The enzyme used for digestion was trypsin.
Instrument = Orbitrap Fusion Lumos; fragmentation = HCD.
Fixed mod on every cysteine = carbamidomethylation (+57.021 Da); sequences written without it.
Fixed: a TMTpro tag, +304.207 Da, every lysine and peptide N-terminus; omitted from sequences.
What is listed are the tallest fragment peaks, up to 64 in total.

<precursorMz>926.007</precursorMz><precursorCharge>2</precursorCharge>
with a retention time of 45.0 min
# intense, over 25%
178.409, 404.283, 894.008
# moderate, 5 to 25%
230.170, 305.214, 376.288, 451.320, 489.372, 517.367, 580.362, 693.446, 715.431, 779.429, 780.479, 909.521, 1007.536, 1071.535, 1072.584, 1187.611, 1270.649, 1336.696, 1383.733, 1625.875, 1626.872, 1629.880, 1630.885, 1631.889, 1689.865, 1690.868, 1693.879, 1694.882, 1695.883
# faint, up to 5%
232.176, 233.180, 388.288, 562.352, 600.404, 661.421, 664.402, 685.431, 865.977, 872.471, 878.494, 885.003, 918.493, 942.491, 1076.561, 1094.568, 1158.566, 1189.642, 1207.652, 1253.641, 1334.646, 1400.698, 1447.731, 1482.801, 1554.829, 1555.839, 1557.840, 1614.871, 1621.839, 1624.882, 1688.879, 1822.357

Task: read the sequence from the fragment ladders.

The precursor at m/z 926.007, charge 2+, has a neutral mass of 1849.999 Da.

y series read C-terminus first; origin at water plus a proton (19.018):
y1 451.320: +432.302 = K(+304.21)
y2 580.362: +129.042 = E
y3 693.446: +113.084 = L/I
y4 780.479: +87.033 = S
y5 909.521: +129.042 = E
y6 1072.584: +163.063 = Y
y7 1187.611: +115.027 = D
y8 1334.646: +147.035 = M(+15.99)
y9 1447.731: +113.085 = L/I
From: last y ion; to: whole peptide (MH+); difference: 403.28 = V with the terminal +304.21

b-ion series, N-terminus onward, starting at 1.007 (a proton):
b1 404.283: +403.276 = V with the terminal +304.21
b2 517.367: +113.084 = L/I
b3 664.402: +147.035 = M(+15.99)
b4 779.429: +115.027 = D
b5 942.491: +163.062 = Y
b6 1071.535: +129.044 = E
b7 1158.566: +87.031 = S
b9 1400.698: +242.132 = a gap consistent with E + L/I
Remaining mass between the last b ion and MH+ - H2O: 432.30 = K(+304.21)

Match: VIM[Oxidation]DYESLEK, calculated mass 1849.999 Da. The steps do not tell L from I, so the letters chosen there are not shown by the ladders.

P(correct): 0.99
Peak annotations: cleaved tag 305.214; a1 376.288; b1 404.283; y1 451.320; a2 489.372; b2 517.367; y2-H2O 562.352; y2 580.362; b3-CH4SO 600.404; b3 664.402; y3 693.446; b4-CH4SO 715.431; b4 779.429; y4 780.479; b5-CH4SO 878.494; precursor-CH4SO++ 894.008; y5 909.521; b5 942.491; b6-CH4SO 1007.536; b6 1071.535; y6 1072.584; b7-CH4SO 1094.568; b7 1158.566; y7 1187.611; b8-CH4SO 1207.652; b8-H2O 1253.641; y8-CH4SO 1270.649; y8 1334.646; b9-CH4SO 1336.696; y9-CH4SO 1383.733; b9 1400.698; y9 1447.731